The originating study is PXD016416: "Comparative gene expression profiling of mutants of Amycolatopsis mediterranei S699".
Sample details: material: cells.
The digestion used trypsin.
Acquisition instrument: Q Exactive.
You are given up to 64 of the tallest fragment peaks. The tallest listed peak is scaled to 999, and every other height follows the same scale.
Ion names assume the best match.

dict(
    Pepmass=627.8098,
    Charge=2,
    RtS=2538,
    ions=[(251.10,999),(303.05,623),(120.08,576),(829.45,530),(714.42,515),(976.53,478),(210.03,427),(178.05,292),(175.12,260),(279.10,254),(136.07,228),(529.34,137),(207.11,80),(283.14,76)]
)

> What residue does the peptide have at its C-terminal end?
It is arginine (R).

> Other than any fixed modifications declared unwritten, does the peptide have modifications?
No, there is none to report.

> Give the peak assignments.
120.08 [immonium F] | 136.07 [immonium Y] | 175.12 [y1+] | 251.10 [a2+] | 279.10 [b2+] | 529.34 [y4+] | 714.42 [y6+] | 829.45 [y7+] | 976.53 [y8+]

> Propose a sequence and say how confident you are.
#1 DYFDGQQIIR | 99%

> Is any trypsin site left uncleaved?
It has none.

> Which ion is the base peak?
At m/z 251.10: a2+, corresponding to the first 2 residues (DY), charge 1+, minus CO.

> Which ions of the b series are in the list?
b2.

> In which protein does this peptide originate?
ABC3 transporter permease C-terminal domain-containing protein (RAM_47535, A0A9R0P8Y1), residues 77 to 86.